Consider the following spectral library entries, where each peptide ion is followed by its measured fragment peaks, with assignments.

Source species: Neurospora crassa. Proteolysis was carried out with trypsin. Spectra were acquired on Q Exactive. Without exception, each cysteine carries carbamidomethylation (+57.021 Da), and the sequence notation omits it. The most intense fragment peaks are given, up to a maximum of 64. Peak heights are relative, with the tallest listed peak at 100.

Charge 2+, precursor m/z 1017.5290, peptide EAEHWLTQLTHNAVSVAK
110.071[100%] "imm H"
120.081[12%]
129.102[31%] "y(1)-H2O"
130.087[12%] "y(1)-NH3"
132.077[28%]
136.076[6%]
147.113[26%] "y(1)"
175.120[14%]
200.104[13%]
218.150[29%] "y(2)"
239.114[6%] "internal TH"
249.098[11%] "internal EH-H2O"
252.108[10%] "internal HN"
267.110[17%] "internal EH"
275.080[34%]
296.152[13%] "internal HW-CO"
313.186[20%]
317.219[13%] "y(3)"
324.145[21%] "internal HW"
332.103[15%]
347.103[5%]
404.250[53%] "y(4)"
421.182[24%]
439.192[25%] "a(4)"
449.178[55%] "b(4)-H2O"
467.188[56%] "b(4)"
489.248[12%]
503.321[13%] "y(5)"
574.361[10%] "y(6)"
607.265[13%]
625.272[40%] "a(5)"
635.255[19%] "b(5)-H2O"
653.266[49%] "b(5)"
684.337[6%]
688.403[12%] "y(7)"
721.848[17%] "b(12)-H2O++"
730.843[24%] "b(12)++"
748.345[17%] "b(6)-H2O"
757.364[17%] "b(13)-H2O++"
766.361[59%] "b(6)"
803.478[41%]
815.900[9%] "b(14)++"
825.455[11%] "y(8)"
840.437[10%]
841.398[18%]
849.397[6%] "b(7)-H2O"
850.408[32%] "b(15)-H2O++"
865.452[6%]
926.511[15%] "y(9)"
971.481[10%]
977.454[12%] "b(8)-H2O"
1008.502[6%] "p-H2O++"
1039.587[6%] "y(10)"
1065.553[11%]
1108.543[13%] "b(9)"
1118.540[15%]
1150.609[5%] "y(11)-NH3"
1167.641[6%] "y(11)"
1268.693[26%] "y(12)"
1345.681[19%]
1381.769[21%] "y(13)"
1416.689[22%]
1567.855[11%] "y(14)"
1572.789[6%]
P(correct): 0.99

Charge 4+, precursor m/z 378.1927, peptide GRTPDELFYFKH
102.056[8%] "imm E"
103.054[1%]
104.053[3%]
110.072[22%] "imm H"
115.087[2%]
120.081[78%] "imm F"
129.102[39%]
136.076[25%] "imm Y"
138.066[3%] "y(1)-H2O"
141.065[2%]
155.082[4%]
156.077[59%] "y(1)"
166.086[8%]
169.134[3%]
172.108[3%]
175.119[5%]
181.061[2%]
183.616[4%]
185.165[100%]
192.622[12%]
196.119[1%] "b(2)-H2O"
197.103[24%] "b(2)-NH3"
197.129[8%]
199.108[6%] "internal TP"
199.180[1%]
213.087[7%] "internal PD"
213.160[36%]
214.130[28%] "b(2)"
215.139[14%] "internal EL-CO"
217.082[7%] "internal DE-CO"
225.124[1%] "internal EL-H2O"
227.102[1%]
231.125[6%]
233.165[17%] "internal LF-CO"
243.135[2%] "internal EL"
243.156[6%]
245.077[11%] "internal DE"
261.160[5%] "internal LF"
265.154[14%]
271.152[11%]
274.213[3%]
276.170[17%] "internal FK"
283.144[16%] "internal FY-CO"
284.172[7%] "y(2)"
287.182[25%] "a(3)"
296.124[3%]
297.167[3%] "b(3)-H2O"
297.655[3%] "y(4)++"
311.139[11%] "internal FY"
315.177[38%] "b(3)"
342.130[3%] "internal PDE"
353.186[1%]
358.160[2%] "internal DEL"
371.191[7%] "y(5)++"
431.239[12%] "y(3)"
472.322[3%]
483.239[3%]
483.749[3%]
527.255[11%] "b(5)"
531.325[11%]
558.284[1%]
594.303[13%] "y(4)"
660.366[6%]
741.371[6%] "y(5)"
P(correct): 0.99

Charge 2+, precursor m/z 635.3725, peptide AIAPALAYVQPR
101.071[17%] "imm Q"
102.056[11%]
104.053[9%]
110.072[40%]
115.087[12%]
120.081[60%]
129.102[74%]
130.050[17%]
130.086[38%]
136.076[48%] "imm Y"
141.102[50%] "internal AP-CO"
147.076[29%]
147.113[54%]
157.134[84%] "a(2)"
159.092[15%]
169.097[100%] "internal AP"
171.149[14%]
173.128[15%]
175.119[36%] "y(1)"
185.093[10%]
185.128[84%] "b(2)"
185.164[20%]
201.087[11%]
201.123[13%]
211.144[9%]
213.160[13%]
215.139[10%]
216.098[14%]
218.114[22%]
226.118[12%] "internal QP"
240.134[26%] "internal APA"
244.092[13%]
244.165[15%]
246.181[10%]
255.145[17%] "y(2)-NH3"
256.166[18%] "b(3)"
272.172[22%] "y(2)"
282.181[33%] "internal IAP"
325.223[11%] "a(4)"
353.218[24%] "b(4)"
383.205[9%] "y(3)-NH3"
397.711[12%]
400.228[14%] "y(3)"
499.299[28%] "y(4)"
529.271[11%]
541.273[12%]
662.362[53%] "y(5)"
697.364[18%]
731.387[10%]
733.399[81%] "y(6)"
784.431[16%]
846.483[60%] "y(7)"
856.467[23%]
897.457[13%]
917.521[41%] "y(8)"
925.448[16%]
955.539[15%]
982.474[10%]
998.502[13%]
1008.489[16%]
1014.573[57%] "y(9)"
1026.499[17%]
1085.611[13%] "y(10)"
1097.577[22%]
P(correct): 0.99